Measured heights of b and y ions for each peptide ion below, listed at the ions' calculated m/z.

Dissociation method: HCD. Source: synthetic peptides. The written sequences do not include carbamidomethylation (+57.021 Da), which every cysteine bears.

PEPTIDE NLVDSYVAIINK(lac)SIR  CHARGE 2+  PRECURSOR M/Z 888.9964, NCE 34
#1 175.119 18 = y1
#2 228.134 46 = b2
#3 288.203 5 = y2
#4 327.203 30 = b3
#5 375.235 10 = y3
#6 442.230 5 = b4
#7 529.262 3 = b5
#8 575.351 7 = y4
#9 689.394 29 = y5
#10 692.325 5 = b6
#11 791.393 2 = b7
#12 802.478 42 = y6
#13 862.430 3 = b8
#14 915.562 41 = y7
#15 975.515 2 = b9
#16 986.599 100 = y8
#17 1085.668 75 = y9
#18 1248.731 26 = y10
#19 1335.763 33 = y11
#20 1450.790 66 = y12
#21 1549.858 23 = y13

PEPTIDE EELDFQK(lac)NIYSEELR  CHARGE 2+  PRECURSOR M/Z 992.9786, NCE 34
#1 175.119 30 = y1
#2 259.092 52 = b2
#3 288.203 35 = y2
#4 372.177 6 = b3
#5 417.246 23 = y3
#6 487.203 9 = b4
#7 546.288 13 = y4
#8 633.320 53 = y5
#9 634.272 4 = b5
#10 762.330 4 = b6
#11 796.384 97 = y6
#12 807.394 1 = y12++
#13 909.468 36 = y7
#14 928.457 1 = y14++
#15 962.447 5 = b7
#16 1023.511 99 = y8
#17 1076.490 1 = b8
#18 1189.573 3 = b9
#19 1223.627 100 = y9
#20 1351.685 53 = y10
#21 1498.754 29 = y11
#22 1613.781 23 = y12
#23 1726.865 4 = y13

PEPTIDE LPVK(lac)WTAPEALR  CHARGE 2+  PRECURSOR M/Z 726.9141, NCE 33
#1 175.119 14 = y1
#2 211.144 27 = b2
#3 288.203 2 = y2
#4 310.213 9 = b3
#5 359.240 9 = y3
#6 483.276 1 = b8++
#7 488.283 1 = y4
#8 510.329 20 = b4
#9 572.311 5 = y9++
#10 583.316 6 = b10++
#11 585.336 30 = y5
#12 621.846 1 = y10++
#13 656.373 27 = y6
#14 670.372 22 = y11++
#15 696.408 5 = b5
#16 757.420 72 = y7
#17 797.456 2 = b6
#18 868.493 1 = b7
#19 943.500 100 = y8
#20 1094.588 1 = b9
#21 1143.616 62 = y9
#22 1242.684 29 = y10
#23 1339.737 6 = y11